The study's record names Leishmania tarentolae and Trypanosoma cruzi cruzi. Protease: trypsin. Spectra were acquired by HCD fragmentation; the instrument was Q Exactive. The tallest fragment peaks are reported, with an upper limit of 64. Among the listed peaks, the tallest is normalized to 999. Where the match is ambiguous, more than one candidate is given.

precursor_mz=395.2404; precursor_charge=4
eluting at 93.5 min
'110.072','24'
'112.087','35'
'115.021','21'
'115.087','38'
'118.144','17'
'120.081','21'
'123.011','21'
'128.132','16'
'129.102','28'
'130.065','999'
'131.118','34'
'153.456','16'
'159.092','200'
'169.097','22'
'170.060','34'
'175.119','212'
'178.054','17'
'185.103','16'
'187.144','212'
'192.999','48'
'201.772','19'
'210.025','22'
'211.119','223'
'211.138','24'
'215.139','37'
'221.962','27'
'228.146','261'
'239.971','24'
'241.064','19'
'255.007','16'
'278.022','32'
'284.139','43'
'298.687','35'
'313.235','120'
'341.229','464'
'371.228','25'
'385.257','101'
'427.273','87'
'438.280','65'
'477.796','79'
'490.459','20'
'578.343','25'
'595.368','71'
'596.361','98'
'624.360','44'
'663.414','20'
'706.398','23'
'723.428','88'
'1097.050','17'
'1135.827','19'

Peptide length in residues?
Number of residues: 13.

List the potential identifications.
ARLPWTLQARPLR
How sure: 0.99
Other candidates: nothing close

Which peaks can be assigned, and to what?
| m/z | ion |
|---|---|
| 112.087 | immonium R-NH3 |
| 159.092 | immonium W |
| 175.119 | y1 |
| 187.144 | int. TL-CO |
| 211.119 | b2-NH3 |
| 215.139 | int. TL |
| 228.146 | b2 |
| 284.139 | int. PW |
| 313.235 | a3 |
| 341.229 | b3 |
| 385.257 | y3 |
| 427.273 | y7^2 |
| 438.280 | b4 |
| 477.796 | y8^2 |
| 595.368 | y5-NH3 |
| 624.360 | b5 |
| 723.428 | y6-NH3 |